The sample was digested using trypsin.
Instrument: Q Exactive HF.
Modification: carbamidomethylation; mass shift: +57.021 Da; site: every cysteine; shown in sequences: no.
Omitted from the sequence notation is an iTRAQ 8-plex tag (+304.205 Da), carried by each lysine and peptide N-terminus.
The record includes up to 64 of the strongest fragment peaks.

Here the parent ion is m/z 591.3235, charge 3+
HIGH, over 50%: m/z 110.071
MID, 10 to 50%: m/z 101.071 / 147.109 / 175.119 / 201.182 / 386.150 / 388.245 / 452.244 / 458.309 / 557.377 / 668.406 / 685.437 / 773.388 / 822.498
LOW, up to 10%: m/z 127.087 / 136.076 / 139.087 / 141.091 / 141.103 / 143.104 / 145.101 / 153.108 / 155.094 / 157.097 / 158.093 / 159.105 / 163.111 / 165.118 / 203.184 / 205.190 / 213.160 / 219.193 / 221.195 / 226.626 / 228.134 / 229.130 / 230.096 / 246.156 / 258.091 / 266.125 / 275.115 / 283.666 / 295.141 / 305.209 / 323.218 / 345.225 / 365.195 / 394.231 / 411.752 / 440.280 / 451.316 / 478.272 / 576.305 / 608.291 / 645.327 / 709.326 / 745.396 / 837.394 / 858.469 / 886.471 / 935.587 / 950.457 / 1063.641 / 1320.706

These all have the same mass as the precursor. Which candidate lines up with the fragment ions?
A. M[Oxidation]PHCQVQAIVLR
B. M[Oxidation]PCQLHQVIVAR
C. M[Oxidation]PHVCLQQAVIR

B
The counts of b and y ions that match are 3 for A, 15 for B and 4 for C.

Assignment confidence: near certain, 99%
Peak annotations:
mz,ion
101.071,imm. Q
110.071,imm. H
158.093,y1-NH3
175.119,y1
213.160,int. VI
228.134,int. QV
229.130,y2-NH3
230.096,int. PC-CO
246.156,y2
258.091,int. PC
266.125,int. HQ
345.225,y3
365.195,int. HQV
386.150,int. PCQ
411.752,y7^2+
452.244,b1
458.309,y4
557.377,y5
608.291,b7^2+
668.406,y6-NH3
685.437,y6
709.326,b3
773.388,b4-CH4SO
822.498,y7
837.394,b4
886.471,b5-CH4SO
935.587,y8
1063.641,y9
1320.706,y11